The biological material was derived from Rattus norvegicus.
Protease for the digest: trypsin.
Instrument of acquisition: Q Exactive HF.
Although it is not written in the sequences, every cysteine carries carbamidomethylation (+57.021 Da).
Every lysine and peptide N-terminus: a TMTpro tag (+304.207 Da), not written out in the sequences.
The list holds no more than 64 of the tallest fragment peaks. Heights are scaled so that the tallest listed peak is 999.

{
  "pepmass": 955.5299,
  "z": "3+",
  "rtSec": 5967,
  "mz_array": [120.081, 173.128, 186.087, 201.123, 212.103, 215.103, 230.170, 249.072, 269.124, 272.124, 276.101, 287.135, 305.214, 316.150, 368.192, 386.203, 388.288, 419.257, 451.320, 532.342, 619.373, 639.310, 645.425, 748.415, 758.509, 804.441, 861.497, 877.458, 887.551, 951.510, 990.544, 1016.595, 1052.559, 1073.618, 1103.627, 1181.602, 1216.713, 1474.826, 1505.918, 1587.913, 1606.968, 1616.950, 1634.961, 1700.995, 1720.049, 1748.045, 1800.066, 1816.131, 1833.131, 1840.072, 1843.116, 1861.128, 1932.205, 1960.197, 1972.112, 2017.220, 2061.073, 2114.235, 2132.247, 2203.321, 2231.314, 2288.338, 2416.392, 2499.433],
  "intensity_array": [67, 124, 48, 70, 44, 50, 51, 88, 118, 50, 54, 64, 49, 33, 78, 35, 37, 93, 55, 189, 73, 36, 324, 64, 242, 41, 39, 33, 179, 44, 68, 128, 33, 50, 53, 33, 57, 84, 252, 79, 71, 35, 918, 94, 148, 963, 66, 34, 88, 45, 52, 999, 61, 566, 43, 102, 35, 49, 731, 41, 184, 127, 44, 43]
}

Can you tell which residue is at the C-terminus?
Residue: aspartate (D).

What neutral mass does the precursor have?
The neutral mass is 2863.568 Da, from (m/z − 1.00728) × 3.

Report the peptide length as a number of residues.
Residues: 21.

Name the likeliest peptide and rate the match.
NIILEEGKEILVGDVGQTVDD (99%)

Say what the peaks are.
249.072 [y2 +DD], 419.257 [b1 +N], 532.342 [b2 +I], 645.425 [b3 +I], 758.509 [b4 +L], 887.551 [b5 +E], 1016.595 [b6 +E], 1073.618 [b7 +G], 1505.918 [b8 +K], 1634.961 [b9 +E], 1748.045 [b10 +I], 1861.128 [b11 +L], 1960.197 [b12 +V], 2017.220 [b13 +G], 2132.247 [b14 +D], 2231.314 [b15 +V], 2288.338 [b16 +G], 2416.392 [b17 +Q], 1616.950 [b9-18], 1843.116 [b11-18], 2114.235 [b14-18], 2499.433 [b18-18], 1606.968 [a9], 1720.049 [a10], 1833.131 [a11], 1932.205 [a12], 2203.321 [a15], 173.128 [int. TV-28], 186.087 [int. GQ], 201.123 [int. TV], 215.103 [int. DV], 269.124 [int. GQT-18], 272.124 [int. VGD], 287.135 [int. GQT], 316.150 [int. TVD], 386.203 [int. VGQT], 619.373 [int. EGK], 748.415 [int. EEGK], 305.214 [cleaved tag]